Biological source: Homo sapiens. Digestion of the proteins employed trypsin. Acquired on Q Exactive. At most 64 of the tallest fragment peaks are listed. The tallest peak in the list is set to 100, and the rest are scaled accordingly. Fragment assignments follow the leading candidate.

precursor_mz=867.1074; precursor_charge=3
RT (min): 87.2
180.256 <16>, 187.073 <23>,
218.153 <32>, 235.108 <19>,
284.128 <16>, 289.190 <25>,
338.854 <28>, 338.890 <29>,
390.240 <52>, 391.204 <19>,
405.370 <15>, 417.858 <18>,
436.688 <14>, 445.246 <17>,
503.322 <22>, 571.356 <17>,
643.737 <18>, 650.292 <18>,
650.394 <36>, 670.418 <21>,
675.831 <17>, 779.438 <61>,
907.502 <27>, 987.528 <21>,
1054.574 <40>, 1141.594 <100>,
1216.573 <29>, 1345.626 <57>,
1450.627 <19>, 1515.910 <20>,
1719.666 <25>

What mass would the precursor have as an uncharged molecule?
A neutral mass of 2598.300 Da follows from (m/z − 1.00728) × 3.

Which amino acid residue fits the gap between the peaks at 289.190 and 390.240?
That is a gap of 101.050, so it matches threonine (T) (residue mass 101.048).

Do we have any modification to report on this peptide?
Negative.

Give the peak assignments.
int GE = 187.073; y(2) = 218.153; y(3) = 289.190; y(4) = 390.240; y(8)-H2O 2+ = 445.246; y(5) = 503.322; b(5) = 571.356; y(6) = 650.394; b(6) = 670.418; y(7) = 779.438; y(8) = 907.502; b(9) = 987.528; y(9) = 1054.574; y(10) = 1141.594; b(12) = 1216.573; b(13) = 1345.626

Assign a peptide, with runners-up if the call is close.
  KLISEVDSDGDGEISFQEFLTAAK [0.99]

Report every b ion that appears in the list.
b5, b6, b9, b12 and b13.

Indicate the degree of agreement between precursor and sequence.
Calculated m/z 867.0973 implies an error of +11.6 ppm.